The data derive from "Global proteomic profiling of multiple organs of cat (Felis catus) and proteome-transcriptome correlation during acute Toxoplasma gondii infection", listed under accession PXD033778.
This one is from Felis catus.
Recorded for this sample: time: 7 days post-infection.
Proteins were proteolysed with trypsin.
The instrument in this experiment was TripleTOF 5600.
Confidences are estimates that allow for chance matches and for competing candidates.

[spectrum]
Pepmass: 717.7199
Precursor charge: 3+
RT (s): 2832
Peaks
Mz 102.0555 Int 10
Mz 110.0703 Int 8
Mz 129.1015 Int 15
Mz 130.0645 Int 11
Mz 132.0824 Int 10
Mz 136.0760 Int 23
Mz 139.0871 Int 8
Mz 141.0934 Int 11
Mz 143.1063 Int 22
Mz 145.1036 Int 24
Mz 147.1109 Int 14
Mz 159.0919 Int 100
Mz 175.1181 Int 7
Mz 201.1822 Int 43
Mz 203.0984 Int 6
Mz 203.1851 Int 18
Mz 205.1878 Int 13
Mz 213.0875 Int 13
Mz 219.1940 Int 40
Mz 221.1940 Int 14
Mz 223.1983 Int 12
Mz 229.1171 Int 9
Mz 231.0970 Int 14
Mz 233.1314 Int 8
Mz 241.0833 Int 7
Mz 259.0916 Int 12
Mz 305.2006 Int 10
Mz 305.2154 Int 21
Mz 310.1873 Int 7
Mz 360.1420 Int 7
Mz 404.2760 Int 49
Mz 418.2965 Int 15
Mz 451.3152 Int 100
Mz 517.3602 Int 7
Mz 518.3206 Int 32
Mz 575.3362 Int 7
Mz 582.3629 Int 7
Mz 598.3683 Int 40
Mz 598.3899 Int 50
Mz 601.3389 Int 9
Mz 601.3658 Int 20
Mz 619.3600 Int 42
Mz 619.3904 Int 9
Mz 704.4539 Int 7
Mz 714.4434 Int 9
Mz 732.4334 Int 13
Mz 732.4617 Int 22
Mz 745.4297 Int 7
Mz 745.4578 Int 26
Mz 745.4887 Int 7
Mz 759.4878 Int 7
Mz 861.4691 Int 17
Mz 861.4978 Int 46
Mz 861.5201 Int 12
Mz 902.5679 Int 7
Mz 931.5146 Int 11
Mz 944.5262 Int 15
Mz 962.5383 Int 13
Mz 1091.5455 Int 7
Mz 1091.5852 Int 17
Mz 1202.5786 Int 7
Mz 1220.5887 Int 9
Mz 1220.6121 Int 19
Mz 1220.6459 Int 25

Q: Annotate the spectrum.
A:
y1: 451.32
y2: 598.39
y3: 745.46
b1: 404.28
b2: 518.32
b3: 619.36
b4: 732.46
b5: 861.50
b6: 962.54
b7: 1091.59
b8: 1220.65
b3-H2O: 601.37
b4-H2O: 714.44
b6-H2O: 944.53
a4: 704.45
ET-H2O internal: 213.09
ET internal: 231.10
EE-H2O internal: 241.08
EE internal: 259.09
ETE internal: 360.14
E immonium: 102.06
W immonium: 159.09

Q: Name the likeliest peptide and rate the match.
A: [+304.2054]-VNTLETEEWFFK[+304.2054], firm, 99%

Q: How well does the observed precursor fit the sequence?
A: The error is -6.1 ppm relative to the theoretical m/z of 717.7243.